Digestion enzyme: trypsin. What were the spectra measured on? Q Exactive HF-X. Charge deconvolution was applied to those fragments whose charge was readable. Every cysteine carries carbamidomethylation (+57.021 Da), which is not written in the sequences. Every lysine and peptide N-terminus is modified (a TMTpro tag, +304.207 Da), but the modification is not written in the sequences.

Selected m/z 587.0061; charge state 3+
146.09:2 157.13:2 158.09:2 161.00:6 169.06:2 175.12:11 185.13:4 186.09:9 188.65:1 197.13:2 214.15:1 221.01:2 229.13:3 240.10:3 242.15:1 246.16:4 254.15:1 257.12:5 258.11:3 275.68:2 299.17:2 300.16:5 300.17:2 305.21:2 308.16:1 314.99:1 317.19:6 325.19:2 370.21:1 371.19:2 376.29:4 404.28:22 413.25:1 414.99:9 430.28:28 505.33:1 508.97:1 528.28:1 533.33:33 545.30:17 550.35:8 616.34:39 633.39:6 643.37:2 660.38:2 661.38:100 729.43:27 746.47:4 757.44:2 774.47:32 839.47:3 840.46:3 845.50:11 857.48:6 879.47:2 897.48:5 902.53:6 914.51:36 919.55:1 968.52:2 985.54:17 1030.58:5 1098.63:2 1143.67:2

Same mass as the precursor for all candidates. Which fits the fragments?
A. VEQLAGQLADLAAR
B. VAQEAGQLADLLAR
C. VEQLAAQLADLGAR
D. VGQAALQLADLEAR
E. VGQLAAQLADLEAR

Result: A, VEQLAGQLADLAAR. Matching the b and y ions to the spectrum gives 19 for A, 3 for B, 10 for C, 3 for D and 3 for E.

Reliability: confident, 99%
Fragment assignments:
- internal-LA-CO, 157.13
- y1-NH3, 158.09
- y1, 175.12
- internal-LA, 185.13
- internal-GQ, 186.09
- internal-QL-CO, 214.15
- y2-NH3, 229.13
- internal-EQ-H2O, 240.10
- internal-QL, 242.15
- y2, 246.16
- internal-AGQ, 257.12
- internal-EQ, 258.11
- internal-GQL, 299.17
- internal-LAD, 300.16
- y3-NH3, 300.17
- cleaved tag, 305.21
- y3, 317.19
- internal-QLAG, 370.21
- internal-EQL, 371.19
- a1, 376.29
- b1, 404.28
- y4-NH3, 413.25
- y4, 430.28
- a2, 505.33
- y5-NH3, 528.28
- b2, 533.33
- y5, 545.30
- y6, 616.34
- a3, 633.39
- b3-H2O, 643.37
- b3, 661.38
- y7, 729.43
- a4, 746.47
- b4-NH3, 757.44
- b4, 774.47
- y8-H2O, 839.47
- y8-NH3, 840.46
- b5, 845.50
- y8, 857.48
- y9-NH3, 897.48
- b6, 902.53
- y9, 914.51
- y10-NH3, 968.52
- y10, 985.54
- b7, 1030.58
- y11, 1098.63
- b8, 1143.67